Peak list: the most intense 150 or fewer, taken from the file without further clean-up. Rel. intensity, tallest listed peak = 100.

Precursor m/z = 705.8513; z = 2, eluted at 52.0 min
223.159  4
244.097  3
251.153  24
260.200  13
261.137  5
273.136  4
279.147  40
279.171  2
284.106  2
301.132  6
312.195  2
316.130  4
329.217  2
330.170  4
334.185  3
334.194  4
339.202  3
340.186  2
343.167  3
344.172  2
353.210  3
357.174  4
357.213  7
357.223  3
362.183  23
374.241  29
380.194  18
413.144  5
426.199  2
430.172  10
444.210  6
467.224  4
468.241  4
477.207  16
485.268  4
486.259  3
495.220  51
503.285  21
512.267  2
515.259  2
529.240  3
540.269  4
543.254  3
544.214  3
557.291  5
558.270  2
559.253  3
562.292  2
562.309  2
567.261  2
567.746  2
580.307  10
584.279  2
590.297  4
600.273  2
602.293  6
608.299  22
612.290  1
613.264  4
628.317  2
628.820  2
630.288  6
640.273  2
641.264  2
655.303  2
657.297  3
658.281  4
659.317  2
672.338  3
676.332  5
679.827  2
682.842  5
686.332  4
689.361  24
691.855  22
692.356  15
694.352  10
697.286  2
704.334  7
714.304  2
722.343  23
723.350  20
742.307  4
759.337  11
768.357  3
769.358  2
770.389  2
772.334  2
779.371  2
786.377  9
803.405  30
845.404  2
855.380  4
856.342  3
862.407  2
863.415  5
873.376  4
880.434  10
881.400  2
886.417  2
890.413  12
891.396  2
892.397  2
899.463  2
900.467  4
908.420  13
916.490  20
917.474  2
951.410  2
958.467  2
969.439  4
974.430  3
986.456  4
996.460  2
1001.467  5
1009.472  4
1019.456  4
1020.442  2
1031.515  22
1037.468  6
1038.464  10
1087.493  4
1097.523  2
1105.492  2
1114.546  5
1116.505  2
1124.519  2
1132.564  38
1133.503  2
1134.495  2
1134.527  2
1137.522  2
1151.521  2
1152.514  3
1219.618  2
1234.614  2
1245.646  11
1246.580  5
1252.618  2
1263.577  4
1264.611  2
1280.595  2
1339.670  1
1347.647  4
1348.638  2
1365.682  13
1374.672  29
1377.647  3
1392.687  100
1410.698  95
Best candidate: [+27.9949]-HLTDLNWENLK
How sure: 90%
Modifications: formylation on the N-terminus; Calculated mass: 1409.6939 Da; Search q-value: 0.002; Neutral mass: 1409.688 Da; Order not shown by the fragments: none
What each peak is:
251.153: a2
260.200: y2
261.137: b2-H2O
273.136: internal NW-CO
279.147: b2
301.132: internal NW
316.130: internal WE
357.174: internal ENL
357.213: y3-NH3
362.183: b3-H2O
374.241: y3
380.194: b3
430.172: internal NWE
444.210: internal TDLN
467.224: a4
477.207: b4-H2O
485.268: y4-H2O
486.259: y4-NH3
495.220: b4
503.285: y4
529.240: internal DLNW
543.254: internal LNWE
544.214: internal NWEN
558.270: y9-NH3++
567.261: b9-H2O++
567.746: b9-NH3++
580.307: a5
590.297: b5-H2O
608.299: b5
672.338: y5-NH3
689.361: y5
694.352: a6
722.343: b6
723.350: b6 iso1
786.377: y6-NH3
803.405: y6
880.434: a7
890.413: b7-H2O
891.396: b7-NH3
899.463: y7-NH3
908.420: b7
916.490: y7
1009.472: a8
1019.456: b8-H2O
1020.442: b8-NH3
1031.515: y8
1037.468: b8
1114.546: y9-H2O
1132.564: y9
1133.503: b9-H2O
1134.495: b9-NH3
1151.521: b9
1245.646: y10
1246.580: b10-H2O
1264.611: b10
1410.698: p

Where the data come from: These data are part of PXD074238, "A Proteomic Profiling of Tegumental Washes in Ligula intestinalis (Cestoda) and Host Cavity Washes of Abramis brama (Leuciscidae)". The study characterises the host–parasite interface between Ligula intestinalis plerocercoids and their fish host, the common bream. Proteomes of tegumental washes from the parasite surface and of body cavity washes from infected and uninfected bream were compared, with each sample run in duplicate. For digestion, trypsin was used. Instrument = timsTOF Pro.